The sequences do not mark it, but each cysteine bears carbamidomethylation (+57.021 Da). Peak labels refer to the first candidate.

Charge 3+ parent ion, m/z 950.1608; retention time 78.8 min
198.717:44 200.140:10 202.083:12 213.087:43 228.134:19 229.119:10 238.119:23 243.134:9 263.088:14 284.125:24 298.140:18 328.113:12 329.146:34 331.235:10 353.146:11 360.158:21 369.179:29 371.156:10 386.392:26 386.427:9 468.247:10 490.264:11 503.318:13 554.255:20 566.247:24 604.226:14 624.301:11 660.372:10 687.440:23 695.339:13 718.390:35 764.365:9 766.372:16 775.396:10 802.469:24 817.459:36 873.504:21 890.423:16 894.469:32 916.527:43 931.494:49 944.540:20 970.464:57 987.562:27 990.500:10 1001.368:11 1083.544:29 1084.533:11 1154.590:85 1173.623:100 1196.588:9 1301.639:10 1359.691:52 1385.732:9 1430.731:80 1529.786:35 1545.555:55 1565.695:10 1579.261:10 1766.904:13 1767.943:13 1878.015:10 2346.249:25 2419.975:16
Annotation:
- 331.235: y3 +IAK
- 503.318: y5 +TA
- 687.440: y7 +AL
- 802.469: y8 +D
- 873.504: y9 +A
- 944.540: y10 +A
- 1173.623: y12 +ND
- 1359.691: y13 +W
- 1430.731: y14 +A
- 1529.786: y15 +V
- 2346.249: y23
- 1083.544: b11
- 200.140: y2-H2O
- 931.494: y18-NH3²⁺
- 213.087: b2-H2O
- 284.125: b3-H2O
- 371.156: b4-H2O
- 1301.639: b13-H2O
- 202.083: internal-SN
- 298.140: internal-PAE
- 329.146: internal-AADA
- 369.179: internal-PAEA
- 468.247: internal-PAEAV
Ranking:
1) ETASNPAEAVIHVVAWNDAADALTAIAK 90%
Modifications: none
Error: +7.1 ppm
Matched intensity: 45%
Bond coverage: 12 of 27
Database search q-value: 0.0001
From protein: ABC transporter, solute-binding protein (FUT82_03110, A0A0B7GVX3)
Location: 31-58
Observed mass: 2847.461 Da
Order taken from the database: E1-N5, P6-I11, H12-V13, N17-D18, A22-L23, T24-A25, I26-K28

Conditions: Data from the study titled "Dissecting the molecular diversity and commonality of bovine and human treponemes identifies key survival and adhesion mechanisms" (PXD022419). Sample conditions: organism: Treponema phagedenis; material: cell pellet. Peptides were generated by digestion with trypsin. The mass spectrometer used for acquisition was Q Exactive.